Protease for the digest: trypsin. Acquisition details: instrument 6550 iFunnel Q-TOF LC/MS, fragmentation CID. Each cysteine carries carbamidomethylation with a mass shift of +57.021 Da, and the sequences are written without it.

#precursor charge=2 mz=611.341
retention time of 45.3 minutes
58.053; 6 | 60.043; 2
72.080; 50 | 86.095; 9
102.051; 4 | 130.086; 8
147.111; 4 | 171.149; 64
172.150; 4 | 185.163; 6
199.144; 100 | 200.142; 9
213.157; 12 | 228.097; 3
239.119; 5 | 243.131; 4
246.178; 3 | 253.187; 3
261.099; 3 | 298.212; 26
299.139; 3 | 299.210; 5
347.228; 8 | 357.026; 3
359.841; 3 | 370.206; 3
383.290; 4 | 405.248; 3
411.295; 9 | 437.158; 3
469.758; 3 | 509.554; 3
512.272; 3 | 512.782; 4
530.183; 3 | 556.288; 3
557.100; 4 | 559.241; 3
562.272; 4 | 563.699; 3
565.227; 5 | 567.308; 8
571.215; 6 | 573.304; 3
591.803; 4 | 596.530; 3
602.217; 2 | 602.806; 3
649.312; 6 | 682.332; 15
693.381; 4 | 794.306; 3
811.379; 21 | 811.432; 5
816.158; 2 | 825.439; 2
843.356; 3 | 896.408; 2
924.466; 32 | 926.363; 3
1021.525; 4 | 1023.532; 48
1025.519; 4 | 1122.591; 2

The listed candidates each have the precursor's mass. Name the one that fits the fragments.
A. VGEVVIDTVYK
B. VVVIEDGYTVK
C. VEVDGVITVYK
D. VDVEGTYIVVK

B
Matched b and y ion counts: 2 for A, 13 for B, 2 for C and 3 for D.

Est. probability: 99%
Peak annotations: 72.080 is imm V; 86.095 is imm L/I; 130.086 is y(1)-NH3; 147.111 is y(1); 171.149 is a(2); 172.150 is a(2) M+1; 185.163 is internal-VI-CO; 199.144 is b(2); 213.157 is internal-VI; 243.131 is internal-IE; 246.178 is y(2); 298.212 is b(3); 347.228 is y(3); 411.295 is b(4); 512.272 is y(9)++; 567.308 is y(5); 682.332 is y(6); 811.379 is y(7); 924.466 is y(8); 1023.532 is y(9); 1122.591 is y(10)